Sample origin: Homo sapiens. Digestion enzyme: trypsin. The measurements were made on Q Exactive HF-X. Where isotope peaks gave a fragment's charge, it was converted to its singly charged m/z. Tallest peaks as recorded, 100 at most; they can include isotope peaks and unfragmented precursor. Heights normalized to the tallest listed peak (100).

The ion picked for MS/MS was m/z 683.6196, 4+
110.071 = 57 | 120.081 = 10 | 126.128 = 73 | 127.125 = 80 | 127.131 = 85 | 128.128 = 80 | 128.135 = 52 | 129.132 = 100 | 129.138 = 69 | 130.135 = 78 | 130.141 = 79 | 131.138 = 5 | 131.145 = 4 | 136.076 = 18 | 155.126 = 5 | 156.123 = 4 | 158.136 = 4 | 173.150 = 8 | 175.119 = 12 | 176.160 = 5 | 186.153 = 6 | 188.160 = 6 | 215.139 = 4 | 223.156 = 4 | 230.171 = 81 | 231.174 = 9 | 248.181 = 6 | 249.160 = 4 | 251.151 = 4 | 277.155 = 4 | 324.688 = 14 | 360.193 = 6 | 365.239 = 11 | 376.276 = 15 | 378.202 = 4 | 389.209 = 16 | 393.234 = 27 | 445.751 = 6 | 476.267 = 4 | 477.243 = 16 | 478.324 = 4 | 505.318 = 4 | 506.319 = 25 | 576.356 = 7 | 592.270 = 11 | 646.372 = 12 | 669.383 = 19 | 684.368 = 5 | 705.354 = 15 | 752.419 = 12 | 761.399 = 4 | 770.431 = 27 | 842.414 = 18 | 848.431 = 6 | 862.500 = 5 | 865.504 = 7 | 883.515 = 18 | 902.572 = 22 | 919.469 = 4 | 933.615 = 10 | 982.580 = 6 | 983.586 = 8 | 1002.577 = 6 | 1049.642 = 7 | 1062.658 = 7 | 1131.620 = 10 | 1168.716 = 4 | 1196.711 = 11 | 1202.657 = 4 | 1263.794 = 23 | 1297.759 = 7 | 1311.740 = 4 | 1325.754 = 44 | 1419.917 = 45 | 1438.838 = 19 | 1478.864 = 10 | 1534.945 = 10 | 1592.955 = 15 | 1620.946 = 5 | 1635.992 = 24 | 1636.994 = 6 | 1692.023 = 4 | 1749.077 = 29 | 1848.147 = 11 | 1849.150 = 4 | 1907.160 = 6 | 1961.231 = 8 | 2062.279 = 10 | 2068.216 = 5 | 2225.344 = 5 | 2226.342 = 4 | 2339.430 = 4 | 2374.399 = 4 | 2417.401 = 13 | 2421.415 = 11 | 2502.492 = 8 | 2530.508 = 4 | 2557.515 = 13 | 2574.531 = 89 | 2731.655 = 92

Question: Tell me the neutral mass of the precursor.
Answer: 2730.449 Da; that is (m/z − 1.00728) times 4.

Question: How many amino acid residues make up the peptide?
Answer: 19 residues long.

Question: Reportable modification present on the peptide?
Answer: Yes, report a TMT 6/10/11-plex tag on the N-terminus and a TMT 6/10/11-plex tag on K2.

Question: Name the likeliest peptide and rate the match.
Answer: [+229.1629]-IK[+229.1629]SDFFELLSNHHLDSQSR (near certain)

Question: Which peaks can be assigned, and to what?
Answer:
129.132,reporter
127.131,reporter
230.171,whole tag
127.125,reporter
128.128,reporter
130.141,reporter
130.135,reporter
126.128,reporter
129.138,reporter
110.071,immonium H
128.135,reporter
1325.754,b7+
902.572,b4+
1438.838,b8+
842.414,y7+
477.243,y4+
705.354,y6+
175.119,y1+
752.419,b15+++
1196.711,b6+
592.270,y5+
120.081,immonium F
231.174,whole tag 13C
1049.642,b5+
1297.759,a7+
1620.946,b10-H2O+
131.138,reporter
1168.716,a6+
131.145,reporter

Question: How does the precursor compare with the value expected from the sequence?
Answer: Taking 683.6197 as the calculated m/z, the error equals -0.1 ppm.

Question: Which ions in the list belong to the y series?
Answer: y1, y4, y5, y6 and y7.

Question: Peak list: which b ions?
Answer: b4, b5, b6, b7, b8 and b15.

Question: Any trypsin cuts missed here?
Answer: Missed after K2; count 1.